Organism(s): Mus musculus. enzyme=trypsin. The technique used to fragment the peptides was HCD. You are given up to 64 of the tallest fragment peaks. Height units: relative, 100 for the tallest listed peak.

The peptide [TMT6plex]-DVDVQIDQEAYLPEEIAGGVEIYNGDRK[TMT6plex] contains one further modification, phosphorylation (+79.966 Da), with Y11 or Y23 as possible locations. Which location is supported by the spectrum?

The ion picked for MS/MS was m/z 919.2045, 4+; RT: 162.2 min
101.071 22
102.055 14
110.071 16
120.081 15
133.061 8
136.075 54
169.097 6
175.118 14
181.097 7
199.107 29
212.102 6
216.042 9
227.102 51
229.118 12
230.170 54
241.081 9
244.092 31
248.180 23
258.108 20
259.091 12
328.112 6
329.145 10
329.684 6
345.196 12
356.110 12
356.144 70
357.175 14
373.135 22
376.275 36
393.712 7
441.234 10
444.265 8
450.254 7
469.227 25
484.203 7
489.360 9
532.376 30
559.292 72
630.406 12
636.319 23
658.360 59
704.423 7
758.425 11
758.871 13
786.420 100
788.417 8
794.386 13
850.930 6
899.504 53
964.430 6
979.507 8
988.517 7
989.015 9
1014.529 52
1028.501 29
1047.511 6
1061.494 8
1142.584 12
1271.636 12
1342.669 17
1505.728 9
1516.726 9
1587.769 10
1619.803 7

The modified site is Y23, giving [TMT6plex]-DVDVQIDQEAYLPEEIAGGVEIY[Phospho]NGDRK[TMT6plex]. The observation of y11++ at 758.871, y12++ at 794.386 and y16++ at 1028.501 is consistent with Y23 and inconsistent with Y11.

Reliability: 0.99
Ions assigned:
101.071	imm Q
102.055	imm E
136.075	imm Y
199.107	int. PE-CO
216.042	imm Y(ph)
227.102	int. PE
229.118	int. ID
230.170	tag ion
241.081	int. EE-H2O
244.092	int. DQ
258.108	int. QE
259.091	int. EE
329.145	int. QEA
345.196	b1
356.144	int. PEE
357.175	int. QID
373.135	int. DQE
376.275	y1
444.265	b2
469.227	int. LPEE
532.376	y2
559.292	b3
658.360	b4
704.423	y4
758.425	a5
758.871	y11++
786.420	b5
794.386	y12++
850.930	y13++
899.504	b6
1014.529	b7
1028.501	y16++
1061.494	y6
1142.584	b8
1271.636	b9
1342.669	b10
1505.728	b11
1516.726	y11
1587.769	y12